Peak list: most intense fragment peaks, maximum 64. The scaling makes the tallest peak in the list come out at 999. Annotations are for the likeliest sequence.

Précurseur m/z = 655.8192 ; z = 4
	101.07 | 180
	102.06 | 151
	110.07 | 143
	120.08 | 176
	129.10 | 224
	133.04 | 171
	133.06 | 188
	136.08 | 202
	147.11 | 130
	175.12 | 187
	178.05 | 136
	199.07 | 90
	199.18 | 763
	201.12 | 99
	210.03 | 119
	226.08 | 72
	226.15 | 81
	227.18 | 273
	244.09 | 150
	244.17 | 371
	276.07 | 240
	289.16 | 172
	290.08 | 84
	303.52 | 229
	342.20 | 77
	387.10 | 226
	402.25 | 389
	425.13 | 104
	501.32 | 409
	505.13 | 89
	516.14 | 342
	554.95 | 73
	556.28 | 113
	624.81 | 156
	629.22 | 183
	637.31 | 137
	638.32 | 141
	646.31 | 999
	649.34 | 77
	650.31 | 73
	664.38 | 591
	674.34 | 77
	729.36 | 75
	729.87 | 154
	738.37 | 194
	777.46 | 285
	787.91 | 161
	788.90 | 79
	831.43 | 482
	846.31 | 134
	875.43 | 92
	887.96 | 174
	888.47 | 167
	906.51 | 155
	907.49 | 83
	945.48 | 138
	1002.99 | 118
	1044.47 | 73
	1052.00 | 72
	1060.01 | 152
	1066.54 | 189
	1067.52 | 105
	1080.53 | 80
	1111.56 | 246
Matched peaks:
  147.11 y1 +K
  244.17 y2 +P
  1111.56 y10
  556.28 y10++
  624.81 y11++ +H
  674.34 y12++ +V
  738.37 y13++ +Q
  787.91 y14++ +V
  831.43 y15++ +S
  887.96 y16++ +L
  945.48 y17++ +D
  1002.99 y18++ +D
  1060.01 y19++ +N
  227.18 b2 +LL
  342.20 b3 +D
  846.31 b7
  129.10 y1-H2O
  226.15 y2-H2O
  729.36 y13-H2O++
  729.87 y13-NH3++
  199.18 a2
  505.13 internal-DC[+57.0215]ND
  101.07 imm. Q
  110.07 imm. H
  133.04 imm. C(cam)
  136.08 imm. Y
Top candidate: LLDC[+57.0215]NDDLSVQVHPNDHYAGLPK (confidence 99%)
Modified residues: carbamidomethylation on C4
Elemental formula: C113H174N32O38S
Monoisotopic mass: 2619.2388 Da
Mass error: +3.4 ppm
Matched intensity: 41%
Protein match: Mannose-6-phosphate isomerase (KB449_19670, A0ABT6TKF0)
Location: 94-116
Neutral mass: 2619.248 Da

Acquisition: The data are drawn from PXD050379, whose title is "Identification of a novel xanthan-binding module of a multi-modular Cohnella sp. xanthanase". In terms of species, the sample is from Cohnella sp. Experimental condition: strain: 56 VKM B-36720; genome: JAZDQE000000000; material: culture supernatant (secretome); extract: in-gel tryptic digest. Digestion enzyme: trypsin. Measured on Q Exactive HF (HCD).